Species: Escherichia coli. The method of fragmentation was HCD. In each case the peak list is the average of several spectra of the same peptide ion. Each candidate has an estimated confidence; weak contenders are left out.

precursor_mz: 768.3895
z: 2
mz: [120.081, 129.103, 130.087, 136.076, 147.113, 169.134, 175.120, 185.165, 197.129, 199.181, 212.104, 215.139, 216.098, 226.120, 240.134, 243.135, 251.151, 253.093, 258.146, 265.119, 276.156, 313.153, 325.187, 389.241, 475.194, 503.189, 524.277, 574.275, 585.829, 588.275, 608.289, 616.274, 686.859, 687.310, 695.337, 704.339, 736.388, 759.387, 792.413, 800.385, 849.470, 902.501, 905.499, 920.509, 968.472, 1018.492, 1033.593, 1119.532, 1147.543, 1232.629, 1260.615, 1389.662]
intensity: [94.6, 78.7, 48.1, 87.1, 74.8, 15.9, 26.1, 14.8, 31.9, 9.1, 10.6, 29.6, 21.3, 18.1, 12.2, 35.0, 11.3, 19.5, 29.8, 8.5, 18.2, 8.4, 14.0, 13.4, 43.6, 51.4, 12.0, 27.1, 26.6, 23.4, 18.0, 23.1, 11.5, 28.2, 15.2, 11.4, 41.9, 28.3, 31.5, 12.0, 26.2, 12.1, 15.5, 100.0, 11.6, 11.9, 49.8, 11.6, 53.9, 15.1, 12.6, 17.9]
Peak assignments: 920.509 is y8; 136.076 is immonium Y; 129.103 is y1-H2O; 147.113 is y1; 1147.543 is b10; 503.189 is b4; 1033.593 is y9; 130.087 is y1-NH3; 475.194 is a4; 736.388 is y6; 243.135 is internal IE; 197.129 is internal PV; 258.146 is y2-H2O; 215.139 is internal IE-CO; 759.387 is parent-H2O 2+; 687.310 is b6; 574.275 is b10 2+; 585.829 is y10 2+; 849.470 is y7; 588.275 is a5; 616.274 is b5; 253.093 is internal DH; 276.156 is y2; 1389.662 is b12; 169.134 is internal PV-CO; 695.337 is b12 2+; 1232.629 is a11; 389.241 is y3; 1260.615 is b11; 902.501 is y8-H2O; 1119.532 is a10; 686.859 is y12 2+; 251.151 is internal HI; 265.119 is internal E[+21.9819]I
Leading candidate: YSDHIALPVEIEK with a sodium ion in place of a proton (+21.982 Da); the site is not settled
Match confidence: 99%
Species: Escherichia coli